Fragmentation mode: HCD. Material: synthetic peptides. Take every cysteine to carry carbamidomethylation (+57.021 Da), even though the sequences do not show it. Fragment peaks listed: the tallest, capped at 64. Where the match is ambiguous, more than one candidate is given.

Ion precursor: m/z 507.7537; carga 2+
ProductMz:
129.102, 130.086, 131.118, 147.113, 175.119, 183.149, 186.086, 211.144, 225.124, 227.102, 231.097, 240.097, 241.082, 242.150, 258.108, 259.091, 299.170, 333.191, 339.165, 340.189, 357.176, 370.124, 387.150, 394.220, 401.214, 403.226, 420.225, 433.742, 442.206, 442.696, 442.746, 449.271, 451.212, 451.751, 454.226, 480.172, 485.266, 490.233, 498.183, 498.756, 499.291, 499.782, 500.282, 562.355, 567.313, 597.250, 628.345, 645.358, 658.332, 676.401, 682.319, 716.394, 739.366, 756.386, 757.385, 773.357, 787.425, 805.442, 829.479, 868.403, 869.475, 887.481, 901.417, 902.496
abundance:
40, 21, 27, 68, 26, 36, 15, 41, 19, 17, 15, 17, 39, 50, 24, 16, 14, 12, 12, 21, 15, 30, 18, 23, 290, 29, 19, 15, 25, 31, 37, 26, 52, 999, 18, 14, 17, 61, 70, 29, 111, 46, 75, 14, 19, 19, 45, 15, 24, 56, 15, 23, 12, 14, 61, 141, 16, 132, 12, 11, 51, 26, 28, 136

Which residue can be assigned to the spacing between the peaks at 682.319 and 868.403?
The two peaks differ by 186.084; this matches tryptophan (W), residue mass 186.079.

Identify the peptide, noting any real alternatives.
1) LQDTHSWK 99%

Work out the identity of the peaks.
773.36 [y6], 147.11 [y1], 451.21 [y7^2], 242.15 [b2], 129.10 [y1-H2O], 442.70 [y7-NH3^2], 901.42 [y7], 442.21 [y7-H2O^2], 658.33 [y5], 130.09 [y1-NH3], 420.23 [y3], 225.12 [b2-NH3], 682.32 [b6], 357.18 [b3], 333.19 [y2], 339.17 [b3-H2O], 868.40 [b7]
Another precursor seems to contribute: EEEQVPER, charge 2, m/z 508.24; its peaks: 175.12 [y1], 259.09 [b2], 401.21 [y3], 500.28 [y4], 628.35 [y5], 757.39 [y6]